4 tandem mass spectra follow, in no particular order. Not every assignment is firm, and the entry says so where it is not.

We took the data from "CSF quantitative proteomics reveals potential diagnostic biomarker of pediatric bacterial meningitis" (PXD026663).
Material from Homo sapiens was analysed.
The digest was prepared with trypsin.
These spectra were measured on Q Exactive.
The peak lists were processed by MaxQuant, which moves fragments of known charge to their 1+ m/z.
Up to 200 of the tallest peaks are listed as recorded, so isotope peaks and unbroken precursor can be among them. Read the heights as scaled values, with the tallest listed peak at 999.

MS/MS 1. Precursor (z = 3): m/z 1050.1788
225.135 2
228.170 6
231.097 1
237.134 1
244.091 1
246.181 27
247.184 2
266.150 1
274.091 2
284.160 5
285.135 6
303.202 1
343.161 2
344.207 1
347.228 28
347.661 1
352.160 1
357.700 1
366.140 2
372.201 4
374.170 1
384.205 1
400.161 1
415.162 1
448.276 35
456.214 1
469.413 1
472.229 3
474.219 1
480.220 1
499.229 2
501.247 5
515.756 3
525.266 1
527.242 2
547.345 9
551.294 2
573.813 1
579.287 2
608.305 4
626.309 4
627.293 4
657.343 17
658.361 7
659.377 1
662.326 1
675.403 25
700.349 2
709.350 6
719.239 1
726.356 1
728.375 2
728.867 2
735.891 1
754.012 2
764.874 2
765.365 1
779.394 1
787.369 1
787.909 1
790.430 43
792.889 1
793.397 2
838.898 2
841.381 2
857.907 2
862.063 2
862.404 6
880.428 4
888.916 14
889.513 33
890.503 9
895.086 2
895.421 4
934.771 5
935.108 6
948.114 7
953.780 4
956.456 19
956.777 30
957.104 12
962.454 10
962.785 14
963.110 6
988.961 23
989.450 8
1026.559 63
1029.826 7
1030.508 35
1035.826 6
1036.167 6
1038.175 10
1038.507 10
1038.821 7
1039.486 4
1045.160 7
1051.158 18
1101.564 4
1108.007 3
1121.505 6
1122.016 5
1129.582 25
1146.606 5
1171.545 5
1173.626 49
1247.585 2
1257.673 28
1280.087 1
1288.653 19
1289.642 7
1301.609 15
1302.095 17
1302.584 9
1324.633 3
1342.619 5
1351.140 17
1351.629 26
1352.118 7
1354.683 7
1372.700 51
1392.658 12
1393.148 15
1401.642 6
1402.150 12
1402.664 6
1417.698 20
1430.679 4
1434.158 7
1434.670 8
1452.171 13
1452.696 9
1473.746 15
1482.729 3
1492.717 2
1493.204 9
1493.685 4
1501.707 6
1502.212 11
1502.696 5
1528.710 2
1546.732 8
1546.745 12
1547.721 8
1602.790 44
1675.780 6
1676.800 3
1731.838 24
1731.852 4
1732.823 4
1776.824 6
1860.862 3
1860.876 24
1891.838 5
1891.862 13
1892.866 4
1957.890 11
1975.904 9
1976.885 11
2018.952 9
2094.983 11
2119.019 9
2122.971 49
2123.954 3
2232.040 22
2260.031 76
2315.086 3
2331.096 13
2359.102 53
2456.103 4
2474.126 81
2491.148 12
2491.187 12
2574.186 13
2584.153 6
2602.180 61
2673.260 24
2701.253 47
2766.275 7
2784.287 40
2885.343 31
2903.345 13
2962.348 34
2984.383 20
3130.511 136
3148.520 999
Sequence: GKWERPFEVKDTEEEDFHVDQVTTVK
Assignment confidence: 99%
Competing matches: none in contention
Error: -0.1 ppm; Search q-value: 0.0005; Organism: Homo sapiens; Measured neutral mass: 3147.515 Da
Peak identities:
m/z 246.181: y2 +VK
m/z 347.228: y3 +T
m/z 448.276: y4 +T
m/z 547.345: y5 +V
m/z 675.403: y6 +Q
m/z 790.430: y7 +D
m/z 1026.559: y9 +HV
m/z 1173.626: y10 +F
m/z 1288.653: y11 +D
m/z 1417.698: y12 +E
m/z 709.350: y12++
m/z 1546.745: y13 +E
m/z 1675.780: y14 +E
m/z 1776.824: y15 +T
m/z 888.916: y15++
m/z 1891.862: y16 +D
m/z 2119.019: y18 +VK
m/z 1324.633: y22++
m/z 372.201: b3 +GKW
m/z 501.247: b4 +E
m/z 657.343: b5 +R
m/z 1030.508: b8 +PFE
m/z 515.756: b8++
m/z 1129.582: b9 +V
m/z 1257.673: b10 +K
m/z 1372.700: b11 +D
m/z 1473.746: b12 +T
m/z 1602.790: b13 +E
m/z 1731.838: b14 +E
m/z 1860.876: b15 +E
m/z 1975.904: b16 +D
m/z 2122.971: b17 +F
m/z 2260.031: b18 +H
m/z 2359.102: b19 +V
m/z 2474.126: b20 +D
m/z 2602.180: b21 +Q
m/z 2701.253: b22 +V
m/z 1351.140: b22++
m/z 1401.642: b23++ +T
m/z 2903.345: b24 +T
m/z 1452.171: b24++
m/z 1501.707: b25++ +V
m/z 228.170: y2-H2O
m/z 700.349: y12-H2O++
m/z 764.874: y13-H2O++
m/z 765.365: y13-NH3++
m/z 1354.683: b11-H2O
m/z 728.375: b12-H2O++
m/z 728.867: b12-NH3++
m/z 792.889: b13-H2O++
m/z 857.907: b14-NH3++
m/z 1957.890: b16-H2O
m/z 1121.505: b18-H2O++
m/z 1171.545: b19-NH3++
m/z 2456.103: b20-H2O
m/z 2584.153: b21-H2O
m/z 1342.619: b22-NH3++
m/z 2784.287: b23-H2O
m/z 1392.658: b23-H2O++
m/z 2885.343: b24-H2O
m/z 2984.383: b25-H2O
m/z 1492.717: b25-H2O++
m/z 1493.204: b25-NH3++
m/z 344.207: a3
m/z 2094.983: a17
m/z 2232.040: a18
m/z 2331.096: a19
m/z 2574.186: a21
m/z 2673.260: a22
m/z 3148.520: p
m/z 231.097: TE internal
m/z 237.134: HV internal
m/z 244.091: DQ internal
m/z 285.135: FH internal
m/z 343.161: VDQ internal
m/z 352.160: HVD internal
m/z 374.170: PFE internal
m/z 384.205: FHV internal
m/z 400.161: DFH internal
m/z 472.229: WER internal
m/z 474.219: KDTE internal
m/z 480.220: HVDQ internal
m/z 499.229: DFHV internal
m/z 247.184: y2 iso1
m/z 793.397: b13-H2O++ iso1
m/z 1122.016: b18-H2O++ iso1
m/z 1393.148: b23-H2O++ iso1
m/z 1402.150: b23++ iso1
m/z 1402.664: b23++ iso2
m/z 1502.212: b25++ iso1
m/z 1892.866: y16 iso1

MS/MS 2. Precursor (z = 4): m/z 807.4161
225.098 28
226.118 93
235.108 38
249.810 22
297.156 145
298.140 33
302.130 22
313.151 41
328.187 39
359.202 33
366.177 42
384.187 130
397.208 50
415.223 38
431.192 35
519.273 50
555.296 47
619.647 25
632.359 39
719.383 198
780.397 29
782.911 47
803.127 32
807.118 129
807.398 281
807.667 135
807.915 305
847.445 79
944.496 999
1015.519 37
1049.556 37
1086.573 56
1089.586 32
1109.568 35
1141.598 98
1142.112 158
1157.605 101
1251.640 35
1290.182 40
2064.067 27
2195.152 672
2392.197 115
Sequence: VDLSFSPAQSPPASHAHLQVAAAPQSLC(cam)ALR
Assignment confidence: 90%
Competing matches: none in contention
Error: -0.0 ppm; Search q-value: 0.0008; Organism: Homo sapiens; Measured neutral mass: 3225.635 Da
Peak identities:
m/z 519.273: y4
m/z 632.359: y5 +L
m/z 719.383: y6 +S
m/z 847.445: y7 +Q
m/z 944.496: y8 +P
m/z 1015.519: y9 +A
m/z 1086.573: y10 +A
m/z 1157.605: y11 +A
m/z 1049.556: y20++
m/z 2195.152: y21 +P
m/z 1141.598: y22++ +S
m/z 328.187: b3 +VDL
m/z 415.223: b4 +S
m/z 1089.586: y21-NH3++
m/z 2392.197: y23-H2O
m/z 397.208: b4-H2O
m/z 225.098: SH internal
m/z 226.118: PQ internal
m/z 235.108: SF internal
m/z 297.156: PAQ internal
m/z 313.151: QSP internal
m/z 384.187: SPAQ internal

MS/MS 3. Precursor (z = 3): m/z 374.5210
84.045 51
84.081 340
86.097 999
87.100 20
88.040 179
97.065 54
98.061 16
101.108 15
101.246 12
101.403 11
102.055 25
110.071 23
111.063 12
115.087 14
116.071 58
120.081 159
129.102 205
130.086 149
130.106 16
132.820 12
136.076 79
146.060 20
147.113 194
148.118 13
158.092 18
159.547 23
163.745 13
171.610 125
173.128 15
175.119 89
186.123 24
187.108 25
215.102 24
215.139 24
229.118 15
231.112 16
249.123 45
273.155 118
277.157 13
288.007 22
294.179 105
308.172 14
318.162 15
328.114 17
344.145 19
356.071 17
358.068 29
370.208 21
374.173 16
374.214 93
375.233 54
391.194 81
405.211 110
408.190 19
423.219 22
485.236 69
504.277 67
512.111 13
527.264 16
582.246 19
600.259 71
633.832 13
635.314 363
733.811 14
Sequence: KGSPDDVEFK
Assignment confidence: 99%
Competing matches: none in contention
Error: +1.0 ppm; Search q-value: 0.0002; Measured neutral mass: 1120.541 Da
Peak identities:
m/z 147.113: y1 +K
m/z 294.179: y2 +F
m/z 423.219: y3 +E
m/z 186.123: b2 +KG
m/z 273.155: b3 +S
m/z 370.208: b4 +P
m/z 485.236: b5 +D
m/z 600.259: b6 +D
m/z 129.102: y1-H2O
m/z 130.086: y1-NH3
m/z 277.157: y2-NH3
m/z 405.211: y3-H2O
m/z 504.277: y4-H2O
m/z 582.246: b6-H2O
m/z 101.108: a1
m/z 328.114: PDD internal
m/z 344.145: DVE internal
m/z 84.045: E-H2O immonium
m/z 84.081: K-NH3 immonium
m/z 88.040: D immonium
m/z 102.055: E immonium
m/z 120.081: F immonium
m/z 130.106: y1-H2O iso1
m/z 148.118: y1 iso1

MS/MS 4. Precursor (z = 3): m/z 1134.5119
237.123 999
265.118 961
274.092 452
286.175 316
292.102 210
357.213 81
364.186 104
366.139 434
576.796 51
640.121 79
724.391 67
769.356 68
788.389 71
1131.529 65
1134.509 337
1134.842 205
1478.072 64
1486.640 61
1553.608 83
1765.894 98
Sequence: TYVPPPFSQDLFTFHADM(ox)C(cam)QSQNEELQR
Assignment confidence: 60%
Competing matches: none in contention
Measured neutral mass: 3400.514 Da
Peak identities:
m/z 788.389: y6
m/z 1131.529: y9 +QSQ
m/z 265.118: b2 +TY
m/z 364.186: b3 +V
m/z 237.123: a2
m/z 1134.509: p+++
m/z 1134.842: p+++ iso1